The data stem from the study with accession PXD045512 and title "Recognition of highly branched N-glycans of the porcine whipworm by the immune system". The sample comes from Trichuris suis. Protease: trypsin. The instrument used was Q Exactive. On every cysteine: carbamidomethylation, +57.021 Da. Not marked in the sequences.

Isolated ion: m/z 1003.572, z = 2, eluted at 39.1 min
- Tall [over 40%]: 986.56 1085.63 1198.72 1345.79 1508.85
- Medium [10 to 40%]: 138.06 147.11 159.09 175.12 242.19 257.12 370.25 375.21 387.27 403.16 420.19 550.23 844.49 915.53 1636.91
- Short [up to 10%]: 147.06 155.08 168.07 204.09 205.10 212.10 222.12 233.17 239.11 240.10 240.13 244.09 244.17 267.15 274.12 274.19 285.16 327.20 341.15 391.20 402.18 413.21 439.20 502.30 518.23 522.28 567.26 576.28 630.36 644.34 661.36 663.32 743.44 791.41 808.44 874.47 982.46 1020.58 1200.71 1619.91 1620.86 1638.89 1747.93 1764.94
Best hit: LKQQYFLVAATLQDIVR
Probability correct: 0.99
Calculated mass: 2005.1360 Da; Cleavages seen: 15 of 16; Precursor neutral mass: 2005.129 Da; Order not shown by the fragments: L1-K2
What each peak is: y1 = 175.12, b2 = 242.19, internal QD = 244.09, internal QQ = 257.12, y2 = 274.19, b3 = 370.25, y3 = 387.27, internal QQY = 420.19, internal QYF = 439.20, y4 = 502.30, internal QQYF = 567.26, y5 = 630.36, b5-NH3 = 644.34, b5 = 661.36, y6 = 743.44, b6-NH3 = 791.41, b6 = 808.44, y7 = 844.49, y15-NH3++ = 874.47, y8 = 915.53, y9 = 986.56, b8 = 1020.58, y10 = 1085.63, y11 = 1198.72, y12 = 1345.79, y13 = 1508.85, y14 = 1636.91, y15-NH3 = 1747.93